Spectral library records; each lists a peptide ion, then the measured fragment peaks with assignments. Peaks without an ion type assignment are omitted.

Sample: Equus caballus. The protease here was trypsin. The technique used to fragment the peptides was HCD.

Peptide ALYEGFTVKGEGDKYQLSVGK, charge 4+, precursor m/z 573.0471
157.134 = 1.00 = a2
204.135 = 0.36 = y2
603.319 = 0.27 = y11-H2O++
185.128 = 0.27 = b2
187.108 = 0.27 = y2-NH3
147.113 = 0.22 = y1
390.235 = 0.20 = y4
906.974 = 0.19 = y17++
705.374 = 0.18 = y13++ isotope
288.135 = 0.16 = internal GFT-H2O
704.875 = 0.16 = y13++
1280.639 = 0.15 = y12
503.318 = 0.14 = y5
186.124 = 0.14 = y2-H2O
614.352 = 0.12 = y6-NH3
303.204 = 0.12 = y3
631.379 = 0.11 = y6
306.145 = 0.11 = internal GFT
350.133 = 0.10 = internal YEG
640.825 = 0.06 = y12++
589.302 = 0.06 = b11-H2O++
Assignment confidence: 99%

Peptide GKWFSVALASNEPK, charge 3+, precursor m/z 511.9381
244.165 = 1.00 = y2
645.320 = 0.35 = y6
159.092 = 0.29 = Imm-W
147.113 = 0.29 = y1
355.197 = 0.25 = y3-H2O
187.108 = 0.23 = y3++
186.123 = 0.22 = b2
226.154 = 0.19 = y2-H2O
758.402 = 0.18 = y7
829.441 = 0.18 = y8
759.387 = 0.14 = b7-NH3
776.415 = 0.14 = b7
574.277 = 0.14 = y5
169.097 = 0.12 = b2-NH3
Assignment confidence: 99%

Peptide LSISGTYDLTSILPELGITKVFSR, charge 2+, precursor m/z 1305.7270
1246.718 = 1.00 = y11
1359.802 = 0.49 = y12
1559.919 = 0.25 = y14
1660.968 = 0.24 = y15
907.539 = 0.16 = y8
1020.623 = 0.16 = y9
1472.885 = 0.14 = y13
201.124 = 0.12 = b2
737.432 = 0.12 = y6
409.220 = 0.11 = y3
1889.079 = 0.10 = y17
1774.048 = 0.09 = y16
819.390 = 0.09 = b8-H2O
508.289 = 0.08 = y4
837.400 = 0.07 = b8
296.197 = 0.06 = b3-H2O
636.384 = 0.06 = y5
1229.697 = 0.06 = y11-NH3
175.119 = 0.06 = y1
2052.154 = 0.05 = y18
173.129 = 0.05 = a2
1149.660 = 0.05 = y10
262.151 = 0.05 = y2
246.109 = 0.04 = internal SGT
1033.522 = 0.04 = b10-H2O
541.299 = 0.04 = b6-H2O
704.363 = 0.04 = b7-H2O
932.474 = 0.04 = b9-H2O
380.146 = 0.04 = internal TYD
228.098 = 0.04 = internal SGT-H2O
437.166 = 0.03 = internal GTYD
1228.710 = 0.03 = y11-H2O
850.519 = 0.03 = y7
227.102 = 0.03 = internal PE
1120.554 = 0.03 = b11-H2O
1342.787 = 0.03 = y12-NH3
401.243 = 0.03 = b4
288.156 = 0.03 = internal SIS
Assignment confidence: 99%